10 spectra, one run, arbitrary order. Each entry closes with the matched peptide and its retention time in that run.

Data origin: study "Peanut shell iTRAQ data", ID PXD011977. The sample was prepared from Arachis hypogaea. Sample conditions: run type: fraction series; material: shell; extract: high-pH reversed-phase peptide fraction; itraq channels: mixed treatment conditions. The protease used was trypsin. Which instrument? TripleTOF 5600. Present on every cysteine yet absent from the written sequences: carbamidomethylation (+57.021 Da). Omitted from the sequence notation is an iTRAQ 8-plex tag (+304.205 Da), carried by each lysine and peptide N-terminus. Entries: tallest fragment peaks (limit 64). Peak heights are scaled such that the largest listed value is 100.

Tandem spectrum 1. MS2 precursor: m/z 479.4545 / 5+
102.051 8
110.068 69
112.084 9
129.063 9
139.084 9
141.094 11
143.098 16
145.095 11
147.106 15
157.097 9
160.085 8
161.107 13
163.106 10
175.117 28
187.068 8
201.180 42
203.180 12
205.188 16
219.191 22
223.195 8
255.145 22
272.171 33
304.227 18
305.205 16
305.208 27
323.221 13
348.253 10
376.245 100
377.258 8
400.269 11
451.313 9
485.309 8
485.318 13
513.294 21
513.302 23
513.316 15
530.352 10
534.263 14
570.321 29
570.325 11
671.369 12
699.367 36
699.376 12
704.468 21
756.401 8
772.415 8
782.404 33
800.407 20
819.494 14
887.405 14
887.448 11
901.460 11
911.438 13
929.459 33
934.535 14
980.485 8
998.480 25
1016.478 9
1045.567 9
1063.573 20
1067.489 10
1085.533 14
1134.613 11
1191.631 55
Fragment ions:
m/z 175.117: y1
m/z 272.171: y2
m/z 704.468: y3
m/z 819.494: y4
m/z 934.535: y5
m/z 1063.573: y6
m/z 1134.613: y7
m/z 1191.631: y8
m/z 376.245: b1
m/z 513.302: b2
m/z 570.325: b3
m/z 699.376: b4
m/z 800.407: b5
m/z 929.459: b6
m/z 1016.478: b7
m/z 255.145: y2-NH3
m/z 1045.567: y6-H2O
m/z 782.404: b5-H2O
m/z 911.438: b6-H2O
m/z 998.480: b7-H2O
m/z 1085.533: b8-H2O
m/z 348.253: a1
m/z 485.318: a2
m/z 671.369: a4
m/z 901.460: a6
m/z 129.063: int. GA
m/z 157.097: int. VG
m/z 305.208: cleaved tag
Likeliest peptide: AHGETESSVGAEDDKPR
Confidence: near certain
RT: 4.1 min

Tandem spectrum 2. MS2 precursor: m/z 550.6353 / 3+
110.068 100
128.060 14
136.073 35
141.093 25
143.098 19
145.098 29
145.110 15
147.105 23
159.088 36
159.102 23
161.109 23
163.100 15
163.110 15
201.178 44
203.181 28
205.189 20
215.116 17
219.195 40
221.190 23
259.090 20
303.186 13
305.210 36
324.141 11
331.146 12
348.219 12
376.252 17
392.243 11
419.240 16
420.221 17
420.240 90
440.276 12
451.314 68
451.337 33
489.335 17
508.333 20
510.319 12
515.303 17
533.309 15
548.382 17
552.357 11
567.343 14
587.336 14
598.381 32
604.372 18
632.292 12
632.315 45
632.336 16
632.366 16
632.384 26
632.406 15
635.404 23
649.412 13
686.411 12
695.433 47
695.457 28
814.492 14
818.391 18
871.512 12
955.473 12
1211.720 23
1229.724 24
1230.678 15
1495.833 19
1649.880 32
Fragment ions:
m/z 451.314: y1
m/z 598.381: y2
m/z 695.433: y3
m/z 348.219: y3 2+
m/z 420.240: b1
m/z 632.315: b3
m/z 818.391: b4
m/z 392.243: a1
m/z 1649.880: parent
m/z 110.068: imm H
m/z 159.088: imm W
m/z 305.210: cleaved tag
Likeliest peptide: DPDWHPFK
Confidence: near certain
RT: 16.3 min

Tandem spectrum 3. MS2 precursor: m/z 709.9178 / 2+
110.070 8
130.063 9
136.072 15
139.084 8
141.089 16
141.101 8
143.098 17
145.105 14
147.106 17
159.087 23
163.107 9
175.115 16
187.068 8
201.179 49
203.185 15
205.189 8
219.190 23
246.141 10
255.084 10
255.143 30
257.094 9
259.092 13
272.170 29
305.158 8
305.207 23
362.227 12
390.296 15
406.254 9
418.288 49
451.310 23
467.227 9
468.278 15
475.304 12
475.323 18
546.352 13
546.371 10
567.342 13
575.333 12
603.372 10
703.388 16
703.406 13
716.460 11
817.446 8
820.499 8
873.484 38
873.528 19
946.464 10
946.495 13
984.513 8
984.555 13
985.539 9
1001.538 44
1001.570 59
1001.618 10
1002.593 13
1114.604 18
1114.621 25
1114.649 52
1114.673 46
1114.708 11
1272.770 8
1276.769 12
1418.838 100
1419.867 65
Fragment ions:
m/z 175.115: y1
m/z 272.170: y2
m/z 575.333: y5
m/z 703.388: y7
m/z 873.484: y9
m/z 1001.538: y10
m/z 418.288: b1
m/z 546.352: b2
m/z 603.372: b3
m/z 716.460: b4
m/z 255.143: y2-NH3
m/z 984.513: y10-NH3
m/z 390.296: a1
m/z 1418.838: parent
Likeliest peptide: IQGIGAGFVPR
Confidence: near certain
RT: 30.2 min

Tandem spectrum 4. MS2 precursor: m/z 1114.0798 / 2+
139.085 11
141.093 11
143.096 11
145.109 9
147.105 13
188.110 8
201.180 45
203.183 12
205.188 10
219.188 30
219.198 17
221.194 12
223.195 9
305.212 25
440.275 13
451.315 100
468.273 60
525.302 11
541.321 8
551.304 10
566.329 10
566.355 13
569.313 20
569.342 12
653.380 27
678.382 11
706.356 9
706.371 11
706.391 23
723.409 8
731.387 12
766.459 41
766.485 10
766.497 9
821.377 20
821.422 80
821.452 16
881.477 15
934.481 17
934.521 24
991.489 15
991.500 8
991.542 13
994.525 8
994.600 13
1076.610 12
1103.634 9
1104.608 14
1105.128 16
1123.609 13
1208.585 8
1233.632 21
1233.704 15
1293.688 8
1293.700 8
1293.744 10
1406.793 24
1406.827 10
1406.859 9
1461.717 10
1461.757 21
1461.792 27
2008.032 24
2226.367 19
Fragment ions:
m/z 451.315: y1
m/z 566.355: y2
m/z 653.380: y3
m/z 766.459: y4
m/z 881.477: y5
m/z 1123.609: y7
m/z 1293.700: y9
m/z 1406.793: y10
m/z 468.273: b1
m/z 569.313: b2
m/z 706.391: b3
m/z 821.422: b4
m/z 934.481: b5
m/z 991.500: b6
m/z 1104.608: b7
m/z 1233.632: b8
m/z 1461.757: b10
m/z 731.387: b10 2+
m/z 551.304: b2-H2O
m/z 440.275: a1
m/z 541.321: a2
m/z 678.382: a3
m/z 305.212: cleaved tag
Likeliest peptide: YTHDLGLELDLSDK
Confidence: near certain
RT: 31.1 min

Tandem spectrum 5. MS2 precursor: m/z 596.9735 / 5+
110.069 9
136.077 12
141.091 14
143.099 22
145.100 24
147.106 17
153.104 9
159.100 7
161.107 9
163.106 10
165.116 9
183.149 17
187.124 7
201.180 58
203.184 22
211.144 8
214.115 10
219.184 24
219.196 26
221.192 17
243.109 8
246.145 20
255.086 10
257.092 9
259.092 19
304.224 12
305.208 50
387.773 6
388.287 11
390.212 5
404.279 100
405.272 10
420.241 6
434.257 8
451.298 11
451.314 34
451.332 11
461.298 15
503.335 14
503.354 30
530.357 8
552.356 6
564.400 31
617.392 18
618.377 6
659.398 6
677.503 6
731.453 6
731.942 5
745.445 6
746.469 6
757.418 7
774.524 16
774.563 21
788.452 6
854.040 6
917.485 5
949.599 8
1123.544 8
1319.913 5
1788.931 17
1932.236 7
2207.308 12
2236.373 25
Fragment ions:
m/z 451.314: y1
m/z 564.400: y2
m/z 774.524: y4
m/z 387.773: y4 2+
m/z 1319.913: y6
m/z 854.040: y9 2+
m/z 2236.373: y11
m/z 404.279: b1
m/z 503.354: b2
m/z 617.392: b3
m/z 745.445: b4
m/z 2207.308: b11
m/z 659.398: int. PKE
m/z 917.485: int. PKEEE
Likeliest peptide: VVNQPKEEELKPLLK
Confidence: near certain
RT: 20.0 min

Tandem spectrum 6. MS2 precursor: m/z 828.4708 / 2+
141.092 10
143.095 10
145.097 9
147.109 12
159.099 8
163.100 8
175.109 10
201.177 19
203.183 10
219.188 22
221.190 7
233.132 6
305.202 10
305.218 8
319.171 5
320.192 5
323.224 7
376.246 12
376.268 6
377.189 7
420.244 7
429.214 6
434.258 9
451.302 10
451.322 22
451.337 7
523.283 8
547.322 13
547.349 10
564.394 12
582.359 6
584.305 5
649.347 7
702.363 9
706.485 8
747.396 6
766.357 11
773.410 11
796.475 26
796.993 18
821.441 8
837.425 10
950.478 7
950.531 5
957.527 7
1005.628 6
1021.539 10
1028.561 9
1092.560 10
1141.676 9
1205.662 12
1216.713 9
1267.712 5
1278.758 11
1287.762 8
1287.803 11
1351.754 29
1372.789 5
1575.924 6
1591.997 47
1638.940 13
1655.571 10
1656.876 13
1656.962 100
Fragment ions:
m/z 451.322: y1
m/z 564.394: y2
m/z 706.485: y4
m/z 1005.628: y7
m/z 376.246: b1
m/z 523.283: b2
m/z 766.357: b4
m/z 950.478: b6
m/z 1021.539: b7
m/z 1092.560: b8
m/z 1205.662: b9
m/z 1216.713: y9-CH4SO
m/z 773.410: b5-CH4SO
m/z 957.527: b7-CH4SO
m/z 1028.561: b8-CH4SO
Likeliest peptide: AM[Oxidation]QDALAALK
Confidence: near certain
RT: 19.3 min

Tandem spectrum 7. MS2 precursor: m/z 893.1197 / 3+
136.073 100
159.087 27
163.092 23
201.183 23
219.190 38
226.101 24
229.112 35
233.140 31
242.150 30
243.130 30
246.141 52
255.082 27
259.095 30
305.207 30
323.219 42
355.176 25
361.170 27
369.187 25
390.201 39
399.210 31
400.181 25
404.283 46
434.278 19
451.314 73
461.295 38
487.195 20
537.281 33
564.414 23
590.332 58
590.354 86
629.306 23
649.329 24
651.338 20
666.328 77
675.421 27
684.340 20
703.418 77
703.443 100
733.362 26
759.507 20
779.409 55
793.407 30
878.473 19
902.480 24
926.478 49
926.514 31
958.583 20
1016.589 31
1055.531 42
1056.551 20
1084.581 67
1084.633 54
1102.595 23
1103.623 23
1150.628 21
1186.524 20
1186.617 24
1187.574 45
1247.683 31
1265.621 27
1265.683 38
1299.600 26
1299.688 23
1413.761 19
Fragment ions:
m/z 537.281: y5
m/z 666.328: y6
m/z 779.409: y7
m/z 390.201: y7 2+
m/z 926.478: y8
m/z 1055.531: y9
m/z 404.283: b1
m/z 461.295: b2
m/z 590.354: b3
m/z 703.418: b4
m/z 1102.595: b9
m/z 1265.683: b10
m/z 1084.581: b9-H2O
m/z 1247.683: b10-H2O
m/z 136.073: imm Y
Likeliest peptide: VGELPTGGSYIIMEFIEFGASR
Confidence: near certain
RT: 62.2 min

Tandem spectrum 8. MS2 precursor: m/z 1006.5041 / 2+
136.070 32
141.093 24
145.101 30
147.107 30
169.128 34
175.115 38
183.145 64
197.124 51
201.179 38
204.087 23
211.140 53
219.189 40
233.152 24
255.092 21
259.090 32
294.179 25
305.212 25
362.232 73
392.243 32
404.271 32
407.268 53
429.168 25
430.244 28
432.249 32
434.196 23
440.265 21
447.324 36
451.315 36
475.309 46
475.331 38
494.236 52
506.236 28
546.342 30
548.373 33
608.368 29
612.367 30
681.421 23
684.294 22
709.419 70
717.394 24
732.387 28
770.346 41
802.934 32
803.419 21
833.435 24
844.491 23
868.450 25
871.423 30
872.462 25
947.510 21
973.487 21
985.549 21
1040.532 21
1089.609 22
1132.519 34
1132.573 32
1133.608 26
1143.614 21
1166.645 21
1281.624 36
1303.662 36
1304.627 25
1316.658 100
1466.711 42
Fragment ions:
m/z 494.236: y4
m/z 770.346: y6
m/z 1466.711: y12
m/z 362.232: b1
m/z 475.309: b2
m/z 709.419: b4
m/z 1143.614: b8
m/z 447.324: a2
m/z 681.421: a4
m/z 305.212: cleaved tag
Likeliest peptide: GLAYYTGIVFEGFDR
Confidence: near certain
RT: 56.6 min

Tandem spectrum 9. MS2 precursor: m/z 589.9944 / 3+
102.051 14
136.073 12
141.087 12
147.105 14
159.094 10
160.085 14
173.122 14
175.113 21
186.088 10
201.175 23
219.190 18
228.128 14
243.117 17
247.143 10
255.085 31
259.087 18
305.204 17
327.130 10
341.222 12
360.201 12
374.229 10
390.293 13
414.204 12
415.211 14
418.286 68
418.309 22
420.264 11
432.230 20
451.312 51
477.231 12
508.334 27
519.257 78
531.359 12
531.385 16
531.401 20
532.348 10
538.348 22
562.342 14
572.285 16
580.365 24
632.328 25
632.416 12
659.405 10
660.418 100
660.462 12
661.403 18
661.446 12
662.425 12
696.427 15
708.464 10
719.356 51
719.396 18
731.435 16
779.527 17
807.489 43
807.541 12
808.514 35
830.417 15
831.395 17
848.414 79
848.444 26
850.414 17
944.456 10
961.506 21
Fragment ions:
m/z 519.257: y4
m/z 632.328: y5
m/z 719.356: y6
m/z 848.414: y7
m/z 961.506: y8
m/z 531.385: b2
m/z 660.418: b3
m/z 807.489: b4
m/z 414.204: y3-H2O
m/z 831.395: y7-NH3
m/z 944.456: y8-NH3
m/z 632.416: a3
m/z 477.231: int. FIES
Likeliest peptide: LIEFIESISQER
Confidence: near certain
RT: 61.5 min

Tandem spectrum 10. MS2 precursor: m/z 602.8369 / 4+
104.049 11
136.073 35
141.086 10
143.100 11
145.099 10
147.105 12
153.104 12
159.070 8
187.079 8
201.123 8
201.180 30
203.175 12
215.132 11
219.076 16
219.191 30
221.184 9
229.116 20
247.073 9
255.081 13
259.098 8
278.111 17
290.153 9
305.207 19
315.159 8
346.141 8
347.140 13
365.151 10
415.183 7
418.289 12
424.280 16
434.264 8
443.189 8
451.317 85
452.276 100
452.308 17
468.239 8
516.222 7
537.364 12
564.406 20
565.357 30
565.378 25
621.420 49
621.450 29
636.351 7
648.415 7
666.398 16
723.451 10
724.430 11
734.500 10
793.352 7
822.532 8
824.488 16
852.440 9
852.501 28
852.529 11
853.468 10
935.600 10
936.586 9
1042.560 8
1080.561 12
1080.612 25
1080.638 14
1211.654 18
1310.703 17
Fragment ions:
m/z 451.317: y1
m/z 564.406: y2
m/z 621.420: y3
m/z 734.500: y4
m/z 935.600: y6
m/z 452.276: b1
m/z 565.357: b2
m/z 1310.703: b9
m/z 1080.638: y7-H2O
m/z 648.415: b3-H2O
m/z 424.280: a1
m/z 537.364: a2
m/z 346.141: int. DMV
m/z 415.183: int. GELD
m/z 136.073: imm Y
Likeliest peptide: FITGELDMVYNSLGLK
Confidence: near certain
RT: 59.4 min